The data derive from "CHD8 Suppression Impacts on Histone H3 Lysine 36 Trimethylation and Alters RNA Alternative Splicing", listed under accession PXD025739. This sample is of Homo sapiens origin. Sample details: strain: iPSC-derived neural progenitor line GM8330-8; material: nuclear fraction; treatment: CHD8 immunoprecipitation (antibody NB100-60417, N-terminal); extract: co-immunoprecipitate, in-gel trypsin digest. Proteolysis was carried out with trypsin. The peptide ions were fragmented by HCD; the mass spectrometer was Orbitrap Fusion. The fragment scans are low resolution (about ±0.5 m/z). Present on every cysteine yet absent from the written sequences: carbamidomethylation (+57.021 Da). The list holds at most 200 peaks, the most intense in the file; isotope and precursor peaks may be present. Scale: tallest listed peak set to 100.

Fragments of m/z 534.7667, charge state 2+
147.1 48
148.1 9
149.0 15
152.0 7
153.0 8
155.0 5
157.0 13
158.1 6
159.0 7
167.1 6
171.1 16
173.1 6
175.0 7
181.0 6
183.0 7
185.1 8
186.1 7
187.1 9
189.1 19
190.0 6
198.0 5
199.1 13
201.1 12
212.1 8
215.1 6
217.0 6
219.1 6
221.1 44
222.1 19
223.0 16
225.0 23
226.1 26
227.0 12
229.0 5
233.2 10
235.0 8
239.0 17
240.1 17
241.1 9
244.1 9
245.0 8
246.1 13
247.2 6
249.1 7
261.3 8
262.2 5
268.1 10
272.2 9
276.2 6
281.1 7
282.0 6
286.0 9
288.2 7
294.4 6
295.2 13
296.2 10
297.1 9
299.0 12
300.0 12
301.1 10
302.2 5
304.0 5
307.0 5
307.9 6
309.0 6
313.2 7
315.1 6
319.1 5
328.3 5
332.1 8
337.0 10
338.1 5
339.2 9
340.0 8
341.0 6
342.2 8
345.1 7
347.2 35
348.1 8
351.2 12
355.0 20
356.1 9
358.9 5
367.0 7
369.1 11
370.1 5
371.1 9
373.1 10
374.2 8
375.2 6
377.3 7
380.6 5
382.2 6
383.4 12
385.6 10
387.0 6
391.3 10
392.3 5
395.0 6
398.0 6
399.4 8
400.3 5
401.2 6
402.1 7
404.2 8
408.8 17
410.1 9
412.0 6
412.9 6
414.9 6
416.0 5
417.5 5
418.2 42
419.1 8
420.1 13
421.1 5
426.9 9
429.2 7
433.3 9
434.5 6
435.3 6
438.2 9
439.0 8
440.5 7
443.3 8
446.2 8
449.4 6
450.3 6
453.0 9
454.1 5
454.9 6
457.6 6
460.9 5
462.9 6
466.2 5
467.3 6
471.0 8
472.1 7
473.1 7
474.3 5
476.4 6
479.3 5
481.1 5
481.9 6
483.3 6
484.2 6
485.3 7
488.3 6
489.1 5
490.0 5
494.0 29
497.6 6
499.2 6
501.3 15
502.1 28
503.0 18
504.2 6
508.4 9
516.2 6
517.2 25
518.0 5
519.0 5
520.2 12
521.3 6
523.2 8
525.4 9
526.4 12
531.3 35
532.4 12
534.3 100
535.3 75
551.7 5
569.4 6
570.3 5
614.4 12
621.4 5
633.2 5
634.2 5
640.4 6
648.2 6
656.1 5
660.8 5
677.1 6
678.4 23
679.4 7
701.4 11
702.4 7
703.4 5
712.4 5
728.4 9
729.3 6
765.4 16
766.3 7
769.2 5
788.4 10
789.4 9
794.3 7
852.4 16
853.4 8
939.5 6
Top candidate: ESSSM[Oxidation]LATVK 99%
PTMs: oxidation on M5; Monoisotopic mass: 1067.5169 Da; Precursor error: +1.8 ppm; Matched intensity: 17%; From protein: Protein ITPRID2 (ITPRID2, P28290); Location: 351-360; Taxon: Homo sapiens; Neutral mass: 1067.519 Da
What each peak is:
ion	m/z
y1	147.1
a2	189.1
b2-H2O	199.1
b2	217.0
y2	246.1
b3	304.0
y3	347.2
b4-H2O	373.1
y4	418.2
y4 isotope	419.1
b5-H2O	520.2
y5	531.3
y5 isotope	532.4
y6	678.4
y6 isotope	679.4
y7	765.4
y7 isotope	766.3
y8	852.4
y8 isotope	853.4
y9	939.5